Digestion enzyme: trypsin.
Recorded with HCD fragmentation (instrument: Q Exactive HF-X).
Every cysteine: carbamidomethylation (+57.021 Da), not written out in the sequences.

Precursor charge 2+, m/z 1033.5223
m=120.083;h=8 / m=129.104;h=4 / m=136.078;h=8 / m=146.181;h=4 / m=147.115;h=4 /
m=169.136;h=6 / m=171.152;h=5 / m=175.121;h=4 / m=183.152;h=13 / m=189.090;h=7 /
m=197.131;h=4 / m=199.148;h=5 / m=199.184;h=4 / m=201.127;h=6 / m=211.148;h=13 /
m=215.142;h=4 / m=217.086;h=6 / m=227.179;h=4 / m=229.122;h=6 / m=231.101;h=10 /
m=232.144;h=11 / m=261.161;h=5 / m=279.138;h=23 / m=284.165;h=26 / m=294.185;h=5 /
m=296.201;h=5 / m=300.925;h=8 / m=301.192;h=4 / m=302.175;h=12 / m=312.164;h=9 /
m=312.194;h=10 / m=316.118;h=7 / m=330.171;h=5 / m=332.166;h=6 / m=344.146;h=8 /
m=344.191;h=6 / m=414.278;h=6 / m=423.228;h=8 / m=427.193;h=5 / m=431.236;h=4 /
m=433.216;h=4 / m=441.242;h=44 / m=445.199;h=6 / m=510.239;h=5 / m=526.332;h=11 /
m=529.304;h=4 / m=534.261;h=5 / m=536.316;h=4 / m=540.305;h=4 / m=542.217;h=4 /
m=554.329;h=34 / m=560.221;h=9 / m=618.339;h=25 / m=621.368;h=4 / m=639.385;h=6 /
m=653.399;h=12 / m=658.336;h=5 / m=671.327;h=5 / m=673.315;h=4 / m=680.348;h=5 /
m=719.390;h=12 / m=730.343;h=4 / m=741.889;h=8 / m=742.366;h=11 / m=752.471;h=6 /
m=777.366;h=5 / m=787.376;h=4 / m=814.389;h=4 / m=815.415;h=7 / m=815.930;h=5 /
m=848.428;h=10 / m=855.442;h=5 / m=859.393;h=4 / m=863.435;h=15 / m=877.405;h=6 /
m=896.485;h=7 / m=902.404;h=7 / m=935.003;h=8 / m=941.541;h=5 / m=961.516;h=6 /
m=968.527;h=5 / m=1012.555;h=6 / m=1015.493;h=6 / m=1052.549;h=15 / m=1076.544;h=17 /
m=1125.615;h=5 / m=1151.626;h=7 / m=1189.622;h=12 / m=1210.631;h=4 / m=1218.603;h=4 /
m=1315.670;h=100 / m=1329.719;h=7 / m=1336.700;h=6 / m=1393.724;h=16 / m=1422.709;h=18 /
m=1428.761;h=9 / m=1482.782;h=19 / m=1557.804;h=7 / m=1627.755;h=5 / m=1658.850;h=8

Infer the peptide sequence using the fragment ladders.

The precursor ion (m/z 1033.5223, charge 2+) has a neutral mass of 2065.030 Da.

For the y series, read from the C-terminus and start from water plus a proton (19.018):
y1 147.115: +128.097 = K
y2 261.161: +114.046 = N
y? 618.339: +357.178 = an unassigned stretch
y? 719.390: +101.051 = T
y? 848.428: +129.038 = E
y? 961.516: +113.088 = L/I
y? 1076.544: +115.028 = D
y? 1189.622: +113.078 = L/I
y? 1336.700: +147.078 = F
y? 1393.724: +57.024 = G
Last y -> MH+ (whole peptide): 672.31 = an unassigned stretch

b ions: N-terminus first, starting mass one proton (1.007):
b2 217.086: +216.079 = possibly D + T, or E + S (order not shown)
b3 330.171: +113.085 = L/I
b4 445.199: +115.028 = D
b5 560.221: +115.022 = D
b6 673.315: +113.094 = L/I
b7 730.343: +57.028 = G
b8 877.405: +147.062 = F
b? 1218.603: +341.198 = an unassigned stretch

So far the sequence reads (216.079 Da)LDDLGFLDLET(357.178 Da)NK, with masses in place of the unread parts. L is written for L/I.

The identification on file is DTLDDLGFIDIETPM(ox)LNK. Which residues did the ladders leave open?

Gap 216.079 -> DT (216.075)
Gap 357.178 -> PM(ox)L (357.172)
Peptide mass: 2064.993 Da (calculated).

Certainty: 0.99
Fragment ions: {"y1": 147.115, "y2": 261.161, "y5": 618.339, "y6": 719.390, "y7": 848.428, "y8": 961.516, "y9": 1076.544, "y10": 1189.622, "y11": 1336.700, "y12": 1393.724, "b2": 217.086, "b3": 330.171, "b4": 445.199, "b5": 560.221, "b6": 673.315, "b7": 730.343, "b8": 877.405, "b11": 1218.603, "y1-H2O": 129.104, "y12-CH4SO": 1329.719, "b3-H2O": 312.164, "b4-H2O": 427.193, "b5-H2O": 542.217, "b8-H2O": 859.393, "a2": 189.090, "a3": 302.175, "immonium F": 120.083}